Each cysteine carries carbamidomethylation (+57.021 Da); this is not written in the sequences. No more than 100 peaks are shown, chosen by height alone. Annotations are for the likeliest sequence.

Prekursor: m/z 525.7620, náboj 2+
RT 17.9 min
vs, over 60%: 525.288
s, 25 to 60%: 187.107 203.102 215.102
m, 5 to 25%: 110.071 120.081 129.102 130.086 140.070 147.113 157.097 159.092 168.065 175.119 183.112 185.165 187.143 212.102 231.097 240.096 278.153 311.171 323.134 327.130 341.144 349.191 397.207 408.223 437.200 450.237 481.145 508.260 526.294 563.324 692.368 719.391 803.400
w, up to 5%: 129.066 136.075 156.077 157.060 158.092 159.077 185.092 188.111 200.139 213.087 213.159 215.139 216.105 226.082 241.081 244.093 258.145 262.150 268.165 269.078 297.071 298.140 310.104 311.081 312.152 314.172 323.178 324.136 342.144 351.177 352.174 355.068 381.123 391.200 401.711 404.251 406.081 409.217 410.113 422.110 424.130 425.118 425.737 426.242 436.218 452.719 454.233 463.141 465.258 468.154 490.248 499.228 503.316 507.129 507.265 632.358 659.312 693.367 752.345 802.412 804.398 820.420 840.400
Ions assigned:
147.113	y1
278.153	y2
349.191	y3
450.237	y4
563.324	y5
692.368	y6
820.420	y7
231.097	b2
129.102	y1-H2O
130.086	y1-NH3
802.412	y7-H2O
803.400	y7-NH3
401.711	y7-H2O^2+
213.087	b2-H2O
341.144	b3-H2O
203.102	a2
342.144	b3-H2O isotope
693.367	y6 isotope
804.398	y7-NH3 isotope
Leading candidate: TEQELTAMK (confidence 0.99)
Modified residues: none; Backbone bonds with an ion: 7 of 8; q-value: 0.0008; Observed mass: 1049.509 Da

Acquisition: The peptides come from proteins digested with trypsin. MS/MS on Q Exactive, fragmentation by HCD.